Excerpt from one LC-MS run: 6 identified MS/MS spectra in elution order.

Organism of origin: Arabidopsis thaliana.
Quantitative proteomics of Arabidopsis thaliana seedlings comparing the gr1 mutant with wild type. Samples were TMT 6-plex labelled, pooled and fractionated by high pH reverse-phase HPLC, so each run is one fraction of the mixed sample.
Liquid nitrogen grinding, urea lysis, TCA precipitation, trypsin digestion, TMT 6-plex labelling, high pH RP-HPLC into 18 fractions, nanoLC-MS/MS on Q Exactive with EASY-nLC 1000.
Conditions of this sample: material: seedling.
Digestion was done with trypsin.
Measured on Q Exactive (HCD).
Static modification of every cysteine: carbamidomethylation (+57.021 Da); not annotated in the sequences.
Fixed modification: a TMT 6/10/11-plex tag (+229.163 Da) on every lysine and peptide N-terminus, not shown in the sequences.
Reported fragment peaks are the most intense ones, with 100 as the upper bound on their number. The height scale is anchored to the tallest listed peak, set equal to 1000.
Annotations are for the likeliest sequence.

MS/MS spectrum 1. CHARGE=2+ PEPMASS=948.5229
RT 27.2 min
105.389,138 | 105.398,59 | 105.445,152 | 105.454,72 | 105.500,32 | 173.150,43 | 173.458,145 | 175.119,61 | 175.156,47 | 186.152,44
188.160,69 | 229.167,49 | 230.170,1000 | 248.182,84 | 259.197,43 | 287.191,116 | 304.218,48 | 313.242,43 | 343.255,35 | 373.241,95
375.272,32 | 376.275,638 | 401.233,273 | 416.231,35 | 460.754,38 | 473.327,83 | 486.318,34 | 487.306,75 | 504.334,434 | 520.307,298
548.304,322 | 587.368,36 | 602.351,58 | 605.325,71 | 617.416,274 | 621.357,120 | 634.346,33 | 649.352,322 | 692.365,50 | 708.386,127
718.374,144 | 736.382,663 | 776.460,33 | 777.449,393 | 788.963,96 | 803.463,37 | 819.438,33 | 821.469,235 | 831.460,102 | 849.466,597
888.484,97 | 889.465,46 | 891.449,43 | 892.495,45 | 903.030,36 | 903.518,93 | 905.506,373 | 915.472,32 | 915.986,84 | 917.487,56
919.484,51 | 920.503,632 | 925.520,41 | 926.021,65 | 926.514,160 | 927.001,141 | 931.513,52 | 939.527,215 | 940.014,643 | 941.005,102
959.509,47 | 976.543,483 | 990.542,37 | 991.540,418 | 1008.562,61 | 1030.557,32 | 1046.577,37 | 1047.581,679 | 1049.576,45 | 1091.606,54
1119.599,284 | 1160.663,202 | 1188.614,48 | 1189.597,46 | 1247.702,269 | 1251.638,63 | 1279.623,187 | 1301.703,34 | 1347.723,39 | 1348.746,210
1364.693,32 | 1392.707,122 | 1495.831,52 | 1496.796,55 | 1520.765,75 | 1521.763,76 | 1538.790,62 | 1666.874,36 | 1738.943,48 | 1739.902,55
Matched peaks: 376.275 y(1)+ +K | 504.334 y(2)+ +Q | 617.416 y(3)+ +L | 777.449 y(4)+ +C | 905.506 y(5)+ +Q | 976.543 y(6)+ +A | 1047.581 y(7)+ +A | 1160.663 y(8)+ +I | 1247.702 y(9)+ +S | 1348.746 y(10)+ +T | 287.191 b(1)+ +G | 401.233 b(2)+ +N | 548.304 b(3)+ +F | 649.352 b(4)+ +T | 736.382 b(5)+ +S | 849.466 b(6)+ +I | 920.503 b(7)+ +A | 991.540 b(8)+ +A | 1119.599 b(9)+ +Q | 1279.623 b(10)+ +C | 1392.707 b(11)+ +L | 1520.765 b(12)+ +Q | 487.306 y(2)-NH3+ | 888.484 y(5)-NH3+ | 959.509 y(6)-NH3+ | 1030.557 y(7)-NH3+ | 718.374 b(5)-H2O+ | 831.460 b(6)-H2O+ | 259.197 a(1)+ | 373.241 a(2)+ | 520.307 a(3)+ | 621.357 a(4)+ | 708.386 a(5)+ | 821.469 a(6)+ | 1091.606 a(9)+ | 1251.638 a(10)+ | 939.527 precursor-H2O++ | 940.014 precursor-NH3++ | 230.170 whole tag | 1521.763 b(12)+ isotope
Match: GNFTSIAAQCLQK
Confidence: 99%
Alternatives: nothing close
Elemental formula: C77[13C]8H140N20[15N]2O24S | Precursor neutral mass: 1895.031 Da

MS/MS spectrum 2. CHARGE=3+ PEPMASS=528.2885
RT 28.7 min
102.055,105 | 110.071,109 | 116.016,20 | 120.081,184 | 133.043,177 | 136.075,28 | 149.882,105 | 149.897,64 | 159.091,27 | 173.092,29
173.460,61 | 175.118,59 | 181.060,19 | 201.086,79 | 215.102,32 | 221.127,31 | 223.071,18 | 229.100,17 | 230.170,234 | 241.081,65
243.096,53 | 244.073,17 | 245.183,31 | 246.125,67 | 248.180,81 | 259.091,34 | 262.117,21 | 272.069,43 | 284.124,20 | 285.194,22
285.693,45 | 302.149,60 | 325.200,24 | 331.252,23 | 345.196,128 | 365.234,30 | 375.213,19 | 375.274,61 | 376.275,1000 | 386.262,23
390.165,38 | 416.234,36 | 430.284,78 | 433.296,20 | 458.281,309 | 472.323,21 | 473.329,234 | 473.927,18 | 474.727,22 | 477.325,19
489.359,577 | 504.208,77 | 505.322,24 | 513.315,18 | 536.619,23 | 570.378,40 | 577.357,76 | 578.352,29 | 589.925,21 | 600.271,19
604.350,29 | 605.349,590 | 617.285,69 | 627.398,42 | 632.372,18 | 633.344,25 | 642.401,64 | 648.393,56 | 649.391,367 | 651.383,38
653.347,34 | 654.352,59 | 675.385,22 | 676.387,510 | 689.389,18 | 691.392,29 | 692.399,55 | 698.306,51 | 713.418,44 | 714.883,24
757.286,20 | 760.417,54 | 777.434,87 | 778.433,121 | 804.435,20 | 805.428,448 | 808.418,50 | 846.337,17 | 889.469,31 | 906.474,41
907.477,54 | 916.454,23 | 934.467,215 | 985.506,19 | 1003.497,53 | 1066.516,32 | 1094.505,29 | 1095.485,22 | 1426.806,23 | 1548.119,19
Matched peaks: 376.275 y(1)+ +K | 489.359 y(2)+ +L | 245.183 y(2)++ | 649.391 y(3)+ +C | 325.200 y(3)++ | 778.433 y(4)+ +E | 907.477 y(5)+ +E | 345.196 b(1)+ +D | 458.281 b(2)+ +L | 605.349 b(3)+ +F | 676.387 b(4)+ +A | 805.428 b(5)+ +E | 934.467 b(6)+ +E | 1094.505 b(7)+ +C | 760.417 y(4)-H2O+ | 889.469 y(5)-H2O+ | 916.454 b(6)-H2O+ | 430.284 a(2)+ | 577.357 a(3)+ | 648.393 a(4)+ | 777.434 a(5)+ | 906.474 a(6)+ | 173.092 internal AE-CO | 201.086 internal AE | 241.081 internal EE-H2O | 259.091 internal EE | 102.055 immonium E | 120.081 immonium F | 133.043 immonium C(cam) | 230.170 whole tag
Match: DLFAEECLK
Confidence: 99%
Alternatives: nothing close
Elemental formula: C65[13C]8H117N13[15N]2O21S | Precursor neutral mass: 1581.844 Da

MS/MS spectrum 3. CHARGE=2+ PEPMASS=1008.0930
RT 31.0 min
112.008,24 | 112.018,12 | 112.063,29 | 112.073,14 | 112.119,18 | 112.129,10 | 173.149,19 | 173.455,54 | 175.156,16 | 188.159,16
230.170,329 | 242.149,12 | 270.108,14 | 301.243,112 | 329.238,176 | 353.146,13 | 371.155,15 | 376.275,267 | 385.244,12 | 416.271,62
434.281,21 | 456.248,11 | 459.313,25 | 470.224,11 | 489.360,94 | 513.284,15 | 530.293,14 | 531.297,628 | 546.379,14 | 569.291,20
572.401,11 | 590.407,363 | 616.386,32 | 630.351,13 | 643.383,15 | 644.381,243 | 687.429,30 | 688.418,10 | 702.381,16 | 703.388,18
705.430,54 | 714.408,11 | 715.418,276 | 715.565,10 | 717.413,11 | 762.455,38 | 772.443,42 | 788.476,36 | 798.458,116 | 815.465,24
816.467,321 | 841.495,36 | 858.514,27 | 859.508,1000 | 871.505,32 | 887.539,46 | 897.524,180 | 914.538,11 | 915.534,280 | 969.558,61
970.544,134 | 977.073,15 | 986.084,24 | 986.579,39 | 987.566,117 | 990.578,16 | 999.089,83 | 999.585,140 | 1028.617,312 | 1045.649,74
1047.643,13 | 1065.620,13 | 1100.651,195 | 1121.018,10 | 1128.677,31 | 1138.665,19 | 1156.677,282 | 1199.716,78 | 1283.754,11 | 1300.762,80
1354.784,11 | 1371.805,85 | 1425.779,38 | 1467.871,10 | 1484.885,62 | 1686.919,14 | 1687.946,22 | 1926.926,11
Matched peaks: 376.275 y(1)+ +K | 489.360 y(2)+ +L | 590.407 y(3)+ +T | 705.430 y(4)+ +D | 762.455 y(5)+ +G | 859.508 y(6)+ +P | 987.566 y(7)+ +Q | 1100.651 y(8)+ +L | 1199.716 y(9)+ +V | 1300.762 y(10)+ +T | 1371.805 y(11)+ +A | 1484.885 y(12)+ +I | 329.238 b(1)+ +V | 416.271 b(2)+ +S | 531.297 b(3)+ +D | 644.381 b(4)+ +I | 715.418 b(5)+ +A | 816.467 b(6)+ +T | 915.534 b(7)+ +V | 1028.617 b(8)+ +L | 1156.677 b(9)+ +Q | 1425.779 b(12)+ +PGD | 572.401 y(3)-H2O+ | 687.429 y(4)-H2O+ | 841.495 y(6)-H2O+ | 969.558 y(7)-H2O+ | 970.544 y(7)-NH3+ | 1354.784 y(11)-NH3+ | 1467.871 y(12)-NH3+ | 513.284 b(3)-H2O+ | 798.458 b(6)-H2O+ | 897.524 b(7)-H2O+ | 1138.665 b(9)-H2O+ | 301.243 a(1)+ | 616.386 a(4)+ | 788.476 a(6)+ | 887.539 a(7)+ | 1128.677 a(9)+ | 999.089 precursor-H2O++ | 999.585 precursor-NH3++ | 242.149 internal LQ | 270.108 internal PGD | 371.155 internal PGDT | 385.244 internal IATV | 230.170 whole tag
Match: VSDIATVLQPGDTLK
Confidence: 99%
Alternatives: nothing close
Elemental formula: C84[13C]8H157N19[15N]2O28 | Precursor neutral mass: 2014.171 Da

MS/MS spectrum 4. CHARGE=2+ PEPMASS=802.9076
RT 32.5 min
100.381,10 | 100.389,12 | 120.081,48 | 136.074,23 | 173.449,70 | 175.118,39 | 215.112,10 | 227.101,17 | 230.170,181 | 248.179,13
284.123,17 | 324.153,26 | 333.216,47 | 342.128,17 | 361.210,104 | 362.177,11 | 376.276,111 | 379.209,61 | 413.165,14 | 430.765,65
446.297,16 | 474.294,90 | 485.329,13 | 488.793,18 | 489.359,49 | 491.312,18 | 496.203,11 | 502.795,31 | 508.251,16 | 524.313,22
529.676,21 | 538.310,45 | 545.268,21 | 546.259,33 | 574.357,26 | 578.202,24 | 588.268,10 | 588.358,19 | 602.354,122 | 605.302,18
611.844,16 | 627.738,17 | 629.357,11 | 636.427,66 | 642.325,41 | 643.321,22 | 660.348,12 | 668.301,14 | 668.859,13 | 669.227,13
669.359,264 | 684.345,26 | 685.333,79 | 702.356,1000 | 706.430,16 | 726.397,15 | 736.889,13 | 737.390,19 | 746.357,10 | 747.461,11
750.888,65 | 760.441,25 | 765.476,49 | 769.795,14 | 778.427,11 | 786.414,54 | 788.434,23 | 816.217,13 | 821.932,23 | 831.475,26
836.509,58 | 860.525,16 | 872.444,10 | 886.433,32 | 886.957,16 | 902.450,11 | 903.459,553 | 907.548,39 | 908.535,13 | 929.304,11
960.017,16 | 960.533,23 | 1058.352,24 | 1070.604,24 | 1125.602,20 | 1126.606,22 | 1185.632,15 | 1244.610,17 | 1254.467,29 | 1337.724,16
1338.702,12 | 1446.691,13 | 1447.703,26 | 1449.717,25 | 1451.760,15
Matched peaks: 175.118 y(1)+ +R | 379.209 y(3)+ +FG | 508.251 y(4)+ +E | 605.302 y(5)+ +P | 702.356 y(6)+ +P | 1244.610 y(10)+ | 361.210 b(1)+ +M | 474.294 b(2)+ +L | 602.354 b(3)+ +Q | 788.434 b(4)+ +W | 903.459 b(5)+ +D | 215.112 y(2)-NH3+ | 684.345 y(6)-H2O+ | 685.333 y(6)-NH3+ | 886.433 b(5)-NH3+ | 333.216 a(1)+ | 446.297 a(2)+ | 574.357 a(3)+ | 760.441 a(4)+ | 227.101 internal PE | 324.153 internal PPE | 120.081 immonium F | 230.170 whole tag
Match: MLQWDPPEFGR
Confidence: 99%
Alternatives: nothing close
Elemental formula: C71[13C]4H110N17[15N]O19S | Precursor neutral mass: 1603.801 Da

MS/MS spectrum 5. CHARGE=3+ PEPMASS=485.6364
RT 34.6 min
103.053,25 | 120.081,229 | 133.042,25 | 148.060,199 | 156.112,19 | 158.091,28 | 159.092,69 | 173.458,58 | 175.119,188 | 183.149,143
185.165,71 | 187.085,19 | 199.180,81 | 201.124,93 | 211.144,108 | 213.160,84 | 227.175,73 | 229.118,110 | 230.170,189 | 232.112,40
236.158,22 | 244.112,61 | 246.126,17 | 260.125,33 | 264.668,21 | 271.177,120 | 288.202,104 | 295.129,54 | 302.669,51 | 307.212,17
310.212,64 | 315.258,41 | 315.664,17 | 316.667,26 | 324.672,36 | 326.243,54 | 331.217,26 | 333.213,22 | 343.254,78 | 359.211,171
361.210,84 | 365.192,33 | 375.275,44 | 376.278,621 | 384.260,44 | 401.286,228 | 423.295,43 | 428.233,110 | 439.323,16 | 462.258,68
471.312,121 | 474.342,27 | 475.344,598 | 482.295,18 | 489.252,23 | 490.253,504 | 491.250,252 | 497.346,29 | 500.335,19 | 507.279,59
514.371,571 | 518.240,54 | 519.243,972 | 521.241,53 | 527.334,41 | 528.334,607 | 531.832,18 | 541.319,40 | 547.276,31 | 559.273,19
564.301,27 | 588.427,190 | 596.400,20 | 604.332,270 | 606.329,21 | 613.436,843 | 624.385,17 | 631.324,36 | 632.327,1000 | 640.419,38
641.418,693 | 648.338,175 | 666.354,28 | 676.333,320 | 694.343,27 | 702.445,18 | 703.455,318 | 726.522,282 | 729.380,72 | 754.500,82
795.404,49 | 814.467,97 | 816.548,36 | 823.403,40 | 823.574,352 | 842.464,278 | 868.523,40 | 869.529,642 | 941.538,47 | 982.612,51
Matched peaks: 175.119 y(1)+ +R | 288.202 y(2)+ +I | 401.286 y(3)+ +I | 514.371 y(4)+ +L | 613.436 y(5)+ +V | 726.522 y(6)+ +L | 823.574 y(7)+ +P | 359.211 b(1)+ +E | 519.243 b(2)+ +C | 632.327 b(3)+ +L | 729.380 b(4)+ +P | 842.464 b(5)+ +L | 941.538 b(6)+ +V | 158.091 y(1)-NH3+ | 271.177 y(2)-NH3+ | 384.260 y(3)-NH3+ | 497.346 y(4)-NH3+ | 331.217 a(1)+ | 491.250 a(2)+ | 604.332 a(3)+ | 814.467 a(5)+ | 183.149 internal LP-CO | 185.165 internal LV-CO | 199.180 internal LI-CO | 211.144 internal LP | 213.160 internal LV | 227.175 internal LI | 310.212 internal PLV | 326.243 internal LVL | 423.295 internal LPLV | 133.042 immonium C(cam) | 230.170 whole tag
Match: ECLPLVLIIR
Confidence: 99%
Alternatives: nothing close
Elemental formula: C64[13C]4H120N15[15N]O16S | Precursor neutral mass: 1453.887 Da

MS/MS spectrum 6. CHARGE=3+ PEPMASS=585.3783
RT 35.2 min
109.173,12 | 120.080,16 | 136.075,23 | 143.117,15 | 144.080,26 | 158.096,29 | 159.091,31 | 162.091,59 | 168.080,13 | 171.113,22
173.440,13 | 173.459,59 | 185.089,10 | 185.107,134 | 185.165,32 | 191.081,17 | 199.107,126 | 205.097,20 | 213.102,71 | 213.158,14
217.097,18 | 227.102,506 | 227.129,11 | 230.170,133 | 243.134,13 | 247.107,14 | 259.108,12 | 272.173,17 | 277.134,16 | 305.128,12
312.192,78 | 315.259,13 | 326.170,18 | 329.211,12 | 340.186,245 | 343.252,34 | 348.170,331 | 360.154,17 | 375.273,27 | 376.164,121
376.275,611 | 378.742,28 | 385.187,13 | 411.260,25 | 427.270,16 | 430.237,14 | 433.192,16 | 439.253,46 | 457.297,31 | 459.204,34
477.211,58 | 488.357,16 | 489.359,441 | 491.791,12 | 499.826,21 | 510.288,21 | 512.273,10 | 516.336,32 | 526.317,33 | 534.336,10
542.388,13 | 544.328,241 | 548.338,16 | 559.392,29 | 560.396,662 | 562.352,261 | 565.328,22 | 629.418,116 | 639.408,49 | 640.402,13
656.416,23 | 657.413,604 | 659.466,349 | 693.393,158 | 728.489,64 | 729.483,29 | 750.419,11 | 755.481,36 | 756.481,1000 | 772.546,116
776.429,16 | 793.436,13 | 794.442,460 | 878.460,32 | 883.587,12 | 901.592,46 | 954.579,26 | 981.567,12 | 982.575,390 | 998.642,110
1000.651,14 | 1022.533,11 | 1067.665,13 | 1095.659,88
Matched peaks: 376.275 y(1)+ +K | 489.359 y(2)+ +L | 560.396 y(3)+ +A | 659.466 y(4)+ +V | 772.546 y(5)+ +I | 901.592 y(6)+ +E | 998.642 y(7)+ +P | 499.826 y(7)++ | 343.252 b(1)+ +L | 457.297 b(2)+ +N | 544.328 b(3)+ +S | 657.413 b(4)+ +L | 756.481 b(5)+ +V | 982.575 b(7)+ +PE | 1095.659 b(8)+ +I | 542.388 y(3)-H2O+ | 883.587 y(6)-H2O+ | 526.317 b(3)-H2O+ | 639.408 b(4)-H2O+ | 315.259 a(1)+ | 516.336 a(3)+ | 629.418 a(4)+ | 728.489 a(5)+ | 954.579 a(7)+ | 1067.665 a(8)+ | 143.117 internal VA-CO | 171.113 internal VA | 185.165 internal LV-CO | 199.107 internal PE-CO | 213.158 internal LV | 227.102 internal PE | 243.134 internal EI | 326.170 internal VPE | 340.186 internal PEI | 439.253 internal LVPE | 510.288 internal PEIVA | 230.170 whole tag
Match: LNSLVPEIVALK
Confidence: 99%
Alternatives: nothing close
Elemental formula: C76[13C]8H146N16[15N]2O21 | Precursor neutral mass: 1753.113 Da